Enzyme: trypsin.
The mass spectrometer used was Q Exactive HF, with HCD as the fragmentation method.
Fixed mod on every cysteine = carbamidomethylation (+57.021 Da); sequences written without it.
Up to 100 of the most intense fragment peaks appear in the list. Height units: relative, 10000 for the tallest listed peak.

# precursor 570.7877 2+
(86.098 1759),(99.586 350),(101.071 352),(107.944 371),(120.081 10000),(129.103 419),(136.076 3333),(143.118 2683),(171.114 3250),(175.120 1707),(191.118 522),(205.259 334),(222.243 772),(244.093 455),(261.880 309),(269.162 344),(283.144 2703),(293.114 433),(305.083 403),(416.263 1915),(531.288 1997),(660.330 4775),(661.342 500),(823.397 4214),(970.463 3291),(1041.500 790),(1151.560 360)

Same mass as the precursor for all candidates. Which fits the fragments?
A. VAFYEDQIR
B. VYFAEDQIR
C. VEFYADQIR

Answer: A

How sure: 0.99
Ions assigned:
m/z 86.098: immonium L/I
m/z 101.071: immonium Q
m/z 120.081: immonium F
m/z 136.076: immonium Y
m/z 143.118: a2
m/z 171.114: b2
m/z 175.120: y1
m/z 244.093: DQ internal
m/z 293.114: YE internal
m/z 416.263: y3
m/z 531.288: y4
m/z 660.330: y5
m/z 823.397: y6
m/z 970.463: y7
m/z 1041.500: y8